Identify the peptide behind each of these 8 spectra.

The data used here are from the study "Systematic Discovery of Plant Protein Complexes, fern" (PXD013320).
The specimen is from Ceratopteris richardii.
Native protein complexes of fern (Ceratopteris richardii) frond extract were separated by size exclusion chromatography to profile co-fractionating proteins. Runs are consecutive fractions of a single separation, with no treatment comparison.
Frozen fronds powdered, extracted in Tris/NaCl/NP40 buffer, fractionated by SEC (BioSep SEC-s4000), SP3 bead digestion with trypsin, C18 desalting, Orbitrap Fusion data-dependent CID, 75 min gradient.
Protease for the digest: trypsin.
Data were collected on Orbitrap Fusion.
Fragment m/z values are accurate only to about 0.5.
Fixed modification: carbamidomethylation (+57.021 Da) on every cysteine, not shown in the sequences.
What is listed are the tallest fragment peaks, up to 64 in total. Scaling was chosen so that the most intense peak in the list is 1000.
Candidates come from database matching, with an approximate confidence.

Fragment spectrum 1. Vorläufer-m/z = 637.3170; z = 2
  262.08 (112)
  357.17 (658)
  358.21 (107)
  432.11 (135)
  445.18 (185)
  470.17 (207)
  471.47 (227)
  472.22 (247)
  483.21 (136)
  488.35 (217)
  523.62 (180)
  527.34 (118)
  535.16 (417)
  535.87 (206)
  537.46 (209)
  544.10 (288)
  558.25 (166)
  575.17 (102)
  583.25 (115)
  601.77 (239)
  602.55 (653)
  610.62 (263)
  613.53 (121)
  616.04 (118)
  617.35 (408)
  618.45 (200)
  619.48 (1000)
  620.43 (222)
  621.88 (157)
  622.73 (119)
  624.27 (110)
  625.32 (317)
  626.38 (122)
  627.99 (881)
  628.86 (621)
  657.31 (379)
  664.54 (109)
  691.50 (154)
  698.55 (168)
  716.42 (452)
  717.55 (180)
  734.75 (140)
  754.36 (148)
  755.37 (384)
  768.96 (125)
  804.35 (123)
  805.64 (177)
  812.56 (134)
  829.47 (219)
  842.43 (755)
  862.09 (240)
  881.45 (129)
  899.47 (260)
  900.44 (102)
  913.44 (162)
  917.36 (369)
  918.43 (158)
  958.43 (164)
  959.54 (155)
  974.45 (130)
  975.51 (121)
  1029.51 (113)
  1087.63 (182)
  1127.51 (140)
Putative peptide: DEAELVNQIDK (confidence 99%)
Monoisotopic mass: 1272.6198 Da
Error: -0.2 ppm
Protein match: Protoporphyrinogen oxidase (KP509_34G041000, A0A8T2QL57)
Assigned peaks: prec-H2O(2+) at 627.99; y6 at 716.42; y5 at 617.35; b6 at 657.31; b8 at 899.47; y7 at 829.47; y5 isotope at 618.45; b4 at 445.18; y6 isotope at 717.55; b5 at 558.25; y8 at 958.43; b7-NH3 at 754.36; b10 at 1127.51; b8-H2O at 881.45; y9 at 1029.51; y2 at 262.08; b8 isotope at 900.44

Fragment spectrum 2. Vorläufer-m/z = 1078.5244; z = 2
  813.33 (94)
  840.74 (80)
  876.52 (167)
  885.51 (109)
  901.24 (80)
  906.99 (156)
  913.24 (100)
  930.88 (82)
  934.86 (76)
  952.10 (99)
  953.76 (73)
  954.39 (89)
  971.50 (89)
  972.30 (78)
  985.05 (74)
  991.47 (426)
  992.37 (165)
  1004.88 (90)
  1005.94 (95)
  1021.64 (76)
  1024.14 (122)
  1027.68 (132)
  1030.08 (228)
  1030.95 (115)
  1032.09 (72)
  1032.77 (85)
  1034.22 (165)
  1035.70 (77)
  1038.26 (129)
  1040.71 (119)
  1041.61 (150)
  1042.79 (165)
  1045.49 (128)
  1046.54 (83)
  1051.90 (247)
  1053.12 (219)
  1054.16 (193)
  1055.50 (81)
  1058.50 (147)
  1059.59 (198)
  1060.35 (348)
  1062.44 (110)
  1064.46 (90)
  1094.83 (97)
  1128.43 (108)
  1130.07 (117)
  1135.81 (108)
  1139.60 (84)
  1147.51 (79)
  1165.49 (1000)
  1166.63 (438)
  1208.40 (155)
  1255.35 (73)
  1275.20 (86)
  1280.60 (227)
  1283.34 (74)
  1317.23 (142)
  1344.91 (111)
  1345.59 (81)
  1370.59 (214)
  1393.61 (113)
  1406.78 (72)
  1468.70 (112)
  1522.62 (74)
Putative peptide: TELYGAQIDPPPSELGPDEK (confidence 90%)
Monoisotopic mass: 2155.0321 Da
Error: +1.0 ppm
Protein match: Uncharacterized protein (KP509_36G003400, A0A8T2QAA8)
Assigned peaks: y11 at 1165.49; y11 isotope at 1166.63; b9 at 991.47; y12 at 1280.60; b8 at 876.52; b9 isotope at 992.37; y17(2+) at 906.99; y13 at 1393.61; y9 at 971.50; y11-H2O at 1147.51

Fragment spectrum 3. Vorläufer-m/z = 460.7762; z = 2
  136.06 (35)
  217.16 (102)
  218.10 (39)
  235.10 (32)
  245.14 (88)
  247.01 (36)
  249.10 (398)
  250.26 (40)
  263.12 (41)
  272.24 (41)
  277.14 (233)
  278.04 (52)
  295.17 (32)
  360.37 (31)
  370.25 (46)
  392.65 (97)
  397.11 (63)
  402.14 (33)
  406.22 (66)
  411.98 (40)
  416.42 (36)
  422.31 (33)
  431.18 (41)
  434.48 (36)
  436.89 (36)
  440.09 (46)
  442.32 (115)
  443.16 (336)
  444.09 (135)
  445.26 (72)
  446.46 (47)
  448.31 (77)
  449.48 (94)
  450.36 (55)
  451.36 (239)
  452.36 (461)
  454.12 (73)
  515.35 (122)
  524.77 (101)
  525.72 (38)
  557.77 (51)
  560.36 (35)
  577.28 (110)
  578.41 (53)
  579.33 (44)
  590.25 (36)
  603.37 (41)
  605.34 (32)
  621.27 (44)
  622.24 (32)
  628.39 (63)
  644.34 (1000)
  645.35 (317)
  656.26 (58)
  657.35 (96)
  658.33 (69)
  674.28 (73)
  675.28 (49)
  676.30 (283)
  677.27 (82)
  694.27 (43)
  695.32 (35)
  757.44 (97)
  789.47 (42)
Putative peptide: YLELAIAK (confidence 99%)
Monoisotopic mass: 919.5379 Da
Error: -0.0 ppm
Protein match: Tetratricopeptide repeat protein (KP509_03G019000, A0A8T2V5I1)
Assigned peaks: y6 at 644.34; a2 at 249.10; y6 isotope at 645.35; b2 at 277.14; y5 at 515.35; y7 at 757.44; b3 at 406.22; b5 at 590.25

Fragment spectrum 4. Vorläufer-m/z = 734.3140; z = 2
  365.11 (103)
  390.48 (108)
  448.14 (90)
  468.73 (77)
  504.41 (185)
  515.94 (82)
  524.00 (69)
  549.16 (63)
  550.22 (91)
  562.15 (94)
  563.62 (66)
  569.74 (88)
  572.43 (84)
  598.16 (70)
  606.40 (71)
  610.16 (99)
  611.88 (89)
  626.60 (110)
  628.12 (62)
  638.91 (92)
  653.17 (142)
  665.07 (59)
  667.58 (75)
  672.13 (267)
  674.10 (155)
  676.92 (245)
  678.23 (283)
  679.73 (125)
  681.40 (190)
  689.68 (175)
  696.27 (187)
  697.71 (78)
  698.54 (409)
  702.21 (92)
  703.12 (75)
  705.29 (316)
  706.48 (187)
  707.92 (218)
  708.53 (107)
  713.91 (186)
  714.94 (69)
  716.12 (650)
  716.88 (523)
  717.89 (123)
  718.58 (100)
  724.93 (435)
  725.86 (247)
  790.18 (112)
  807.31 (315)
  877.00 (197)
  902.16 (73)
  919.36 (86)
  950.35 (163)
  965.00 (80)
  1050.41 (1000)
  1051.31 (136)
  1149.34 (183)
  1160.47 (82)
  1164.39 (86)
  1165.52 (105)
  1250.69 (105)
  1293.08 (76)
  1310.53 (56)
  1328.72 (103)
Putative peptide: GSSSVDQEETGSER (confidence 99%)
Monoisotopic mass: 1466.6121 Da
Error: +0.9 ppm
Protein match: DEP domain-containing protein (KP509_23G010000, A0A8T2RXD3)
Assigned peaks: y9 at 1050.41; prec-H2O(2+) at 724.93; y7 at 807.31; y6 at 678.23; y10 at 1149.34; y9 isotope at 1051.31; b8 at 790.18; y4 at 448.14; b12 at 1164.39; b9 at 919.36; b9-NH3 at 902.16; y5 at 549.16

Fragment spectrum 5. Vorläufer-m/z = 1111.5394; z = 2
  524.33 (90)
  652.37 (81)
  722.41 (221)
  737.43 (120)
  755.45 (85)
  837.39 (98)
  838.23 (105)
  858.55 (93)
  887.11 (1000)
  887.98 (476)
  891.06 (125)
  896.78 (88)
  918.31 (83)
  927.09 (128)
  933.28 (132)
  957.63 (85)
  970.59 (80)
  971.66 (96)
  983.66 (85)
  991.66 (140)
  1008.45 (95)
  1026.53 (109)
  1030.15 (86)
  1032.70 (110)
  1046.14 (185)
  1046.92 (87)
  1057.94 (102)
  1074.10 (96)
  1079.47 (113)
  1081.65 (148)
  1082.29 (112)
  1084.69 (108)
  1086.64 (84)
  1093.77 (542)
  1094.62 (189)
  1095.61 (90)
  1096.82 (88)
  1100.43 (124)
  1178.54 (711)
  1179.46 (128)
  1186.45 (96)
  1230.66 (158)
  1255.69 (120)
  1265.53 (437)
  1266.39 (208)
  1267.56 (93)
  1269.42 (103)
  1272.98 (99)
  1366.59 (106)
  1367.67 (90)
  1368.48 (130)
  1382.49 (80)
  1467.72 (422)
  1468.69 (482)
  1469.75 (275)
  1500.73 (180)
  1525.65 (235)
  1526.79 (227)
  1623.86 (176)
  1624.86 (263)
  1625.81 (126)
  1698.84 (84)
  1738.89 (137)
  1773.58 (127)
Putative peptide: GLSGGLNGVTTSPMIDGGAFDGAK (confidence 90%)
Monoisotopic mass: 2221.0685 Da
Error: -1.9 ppm
Protein match: NADPH-protochlorophyllide oxidoreductase (KP509_22G046200, A0A8T2S5M8)
Assigned peaks: y12 at 1178.54; y15 isotope at 1468.69; y13 at 1265.53; y15 at 1467.72; y8 at 722.41; y13 isotope at 1266.39; b16 at 1500.73; y17 at 1623.86; y11 at 1081.65; y12 isotope at 1179.46; b9-H2O at 737.43; b14-NH3 at 1255.69; b12-H2O or y22(2+) at 1026.53; y14 at 1366.59; y9 at 837.39; y14 isotope at 1367.67; b11 at 957.63; b9 at 755.45

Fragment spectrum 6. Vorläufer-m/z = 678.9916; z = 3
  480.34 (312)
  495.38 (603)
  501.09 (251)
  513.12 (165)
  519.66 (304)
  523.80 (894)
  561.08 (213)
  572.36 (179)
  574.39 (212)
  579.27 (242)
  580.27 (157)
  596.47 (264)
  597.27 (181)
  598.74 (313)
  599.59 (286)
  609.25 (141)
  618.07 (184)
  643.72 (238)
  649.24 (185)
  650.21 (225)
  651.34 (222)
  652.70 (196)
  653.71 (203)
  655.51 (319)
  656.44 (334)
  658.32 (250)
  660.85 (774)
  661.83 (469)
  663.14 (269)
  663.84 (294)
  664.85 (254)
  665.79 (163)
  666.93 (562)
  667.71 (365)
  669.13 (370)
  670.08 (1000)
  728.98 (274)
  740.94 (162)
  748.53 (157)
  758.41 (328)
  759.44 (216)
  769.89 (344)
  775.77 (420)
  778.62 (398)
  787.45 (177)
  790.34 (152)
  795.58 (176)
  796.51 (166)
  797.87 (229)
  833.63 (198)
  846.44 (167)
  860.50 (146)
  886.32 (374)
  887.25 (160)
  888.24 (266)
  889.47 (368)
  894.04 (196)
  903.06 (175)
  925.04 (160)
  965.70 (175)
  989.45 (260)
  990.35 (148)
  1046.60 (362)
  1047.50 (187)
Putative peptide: ENNHVYMTGPAELVFEGK (confidence 90%)
Monoisotopic mass: 2033.9517 Da
Error: +0.6 ppm
Protein match: diaminopimelate epimerase (KP509_25G062900, A0A8T2RSZ8)
Assigned peaks: b9(2+) or y10(2+) at 523.80; b14(2+) at 778.62; y10 or b9 at 1046.60; y4 at 480.34; b13(2+) at 728.98; b8 at 989.45; y5 at 579.27; y11(2+) at 574.39; b10(2+) at 572.36; b8 isotope at 990.35

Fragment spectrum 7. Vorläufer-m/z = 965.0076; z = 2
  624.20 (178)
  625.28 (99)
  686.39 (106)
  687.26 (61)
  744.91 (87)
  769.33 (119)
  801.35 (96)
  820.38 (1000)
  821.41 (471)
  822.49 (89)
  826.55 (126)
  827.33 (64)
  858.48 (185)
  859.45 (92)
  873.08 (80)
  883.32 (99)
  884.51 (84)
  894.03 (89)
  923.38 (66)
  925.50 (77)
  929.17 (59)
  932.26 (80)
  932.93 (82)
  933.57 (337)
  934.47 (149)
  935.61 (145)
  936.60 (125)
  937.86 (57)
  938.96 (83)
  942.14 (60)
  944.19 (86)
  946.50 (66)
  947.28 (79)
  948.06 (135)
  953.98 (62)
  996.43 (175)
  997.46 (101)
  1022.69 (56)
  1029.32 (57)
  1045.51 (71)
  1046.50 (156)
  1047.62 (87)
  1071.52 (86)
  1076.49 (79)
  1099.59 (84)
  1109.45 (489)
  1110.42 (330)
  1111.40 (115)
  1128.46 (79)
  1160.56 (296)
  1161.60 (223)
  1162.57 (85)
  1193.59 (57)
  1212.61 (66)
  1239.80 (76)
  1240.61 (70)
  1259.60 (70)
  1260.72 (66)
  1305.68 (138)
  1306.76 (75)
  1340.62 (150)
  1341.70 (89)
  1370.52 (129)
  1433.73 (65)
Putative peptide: AAPTFASAIQIGDPVSIDR (confidence 99%)
Monoisotopic mass: 1928.0003 Da
Error: +0.2 ppm
Protein match: threonine synthase (KP509_39G005500, A0A8T2PY73)
Assigned peaks: y8 at 858.48; b14 at 1340.62; y13 at 1370.52; y6 at 686.39; y7 at 801.35; y8 isotope at 859.45; y17(2+) at 894.03; b14 isotope at 1341.70; b11 at 1071.52; y10 at 1099.59; b12 at 1128.46; y11 at 1212.61; y6 isotope at 687.26

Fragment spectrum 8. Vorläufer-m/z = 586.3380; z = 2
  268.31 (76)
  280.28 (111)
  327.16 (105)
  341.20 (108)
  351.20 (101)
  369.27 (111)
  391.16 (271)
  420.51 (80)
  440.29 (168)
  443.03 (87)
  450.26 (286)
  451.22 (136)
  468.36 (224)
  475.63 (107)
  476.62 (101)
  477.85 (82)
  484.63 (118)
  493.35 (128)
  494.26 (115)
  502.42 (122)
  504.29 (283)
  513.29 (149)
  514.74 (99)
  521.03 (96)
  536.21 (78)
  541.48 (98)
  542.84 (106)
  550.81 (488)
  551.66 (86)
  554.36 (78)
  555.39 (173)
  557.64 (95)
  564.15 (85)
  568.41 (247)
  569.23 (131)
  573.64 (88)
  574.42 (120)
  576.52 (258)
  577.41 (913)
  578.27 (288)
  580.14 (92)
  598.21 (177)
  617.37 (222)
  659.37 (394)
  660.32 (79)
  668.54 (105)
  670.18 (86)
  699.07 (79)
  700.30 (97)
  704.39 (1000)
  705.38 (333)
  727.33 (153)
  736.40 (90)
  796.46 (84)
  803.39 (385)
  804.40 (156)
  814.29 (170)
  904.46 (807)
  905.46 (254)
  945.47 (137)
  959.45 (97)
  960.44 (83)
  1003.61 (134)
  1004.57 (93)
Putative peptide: APVTVSILSER (confidence 99%)
Monoisotopic mass: 1170.6608 Da
Error: +0.5 ppm
Protein match: 5-oxoprolinase (KP509_30G031800, A0A8T2R247)
Assigned peaks: y6 at 704.39; prec-H2O(2+) at 577.41; y8 at 904.46; y10(2+) at 550.81; y7 at 803.39; y6 isotope at 705.38; b5-H2O at 450.26; y4 at 504.29; y3 at 391.16; y8 isotope at 905.46; b5 at 468.36; y5 at 617.37; b6 at 555.39; y7 isotope at 804.40; y9 at 1003.61; y9(2+) at 502.42; b4 at 369.27; a4 at 341.20; b7 at 668.54; b4-H2O at 351.20; y9 isotope at 1004.57; b3 at 268.31